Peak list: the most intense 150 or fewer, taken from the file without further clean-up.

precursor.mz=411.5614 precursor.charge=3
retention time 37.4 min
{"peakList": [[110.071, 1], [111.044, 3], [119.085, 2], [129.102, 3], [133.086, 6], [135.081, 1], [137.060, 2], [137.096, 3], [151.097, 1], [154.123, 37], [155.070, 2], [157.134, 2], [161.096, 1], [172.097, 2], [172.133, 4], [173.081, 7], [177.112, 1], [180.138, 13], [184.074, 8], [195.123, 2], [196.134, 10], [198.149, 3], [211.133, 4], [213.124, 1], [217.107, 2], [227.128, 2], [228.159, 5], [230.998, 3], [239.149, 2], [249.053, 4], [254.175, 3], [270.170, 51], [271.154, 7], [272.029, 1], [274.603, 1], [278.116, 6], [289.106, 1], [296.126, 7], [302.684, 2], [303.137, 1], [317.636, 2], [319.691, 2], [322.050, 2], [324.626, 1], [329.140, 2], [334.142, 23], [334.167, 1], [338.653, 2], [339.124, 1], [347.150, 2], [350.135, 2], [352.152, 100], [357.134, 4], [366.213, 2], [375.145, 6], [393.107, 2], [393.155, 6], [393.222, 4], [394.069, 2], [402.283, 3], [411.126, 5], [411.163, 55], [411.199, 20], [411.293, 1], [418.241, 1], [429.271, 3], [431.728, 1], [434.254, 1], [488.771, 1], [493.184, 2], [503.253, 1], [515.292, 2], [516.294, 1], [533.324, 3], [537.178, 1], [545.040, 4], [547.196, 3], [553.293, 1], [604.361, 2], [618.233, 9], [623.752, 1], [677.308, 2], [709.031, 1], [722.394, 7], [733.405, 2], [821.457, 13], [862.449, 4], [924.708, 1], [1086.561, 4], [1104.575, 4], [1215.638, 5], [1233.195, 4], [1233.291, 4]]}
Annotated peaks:
  402.28 y(3) +KRV
  533.32 y(4) +M
  604.36 y(5) +A
  302.68 y(5)++
  733.41 y(6) +E
  862.45 y(7) +E
  431.73 y(7)++
  1104.58 y(9) +EI
  1086.56 y(9)-H2O
  177.11 b(3)-H2O++
Leading candidate: KEIEEAMKRV
Match confidence: 90%
Mods: none | Chemical formula: C52H93N15O17S | Precursor error: +2.4 ppm | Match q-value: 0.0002 | Taxon: Homo sapiens | Neutral mass: 1231.662 Da | Residues the ladder does not order: E2-I3, K8-V10

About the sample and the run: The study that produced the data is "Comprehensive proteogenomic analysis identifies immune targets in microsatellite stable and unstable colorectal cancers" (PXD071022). The biological source of the sample is Homo sapiens. Experimental condition: material: primary tumor tissue (large intestine); clinical group: mucinous adenocarcinoma; extract: HLA class I peptides (W6/32 immunoprecipitation). A protease was not used on the sample before the peptides were measured. Instrument: Orbitrap Ascend.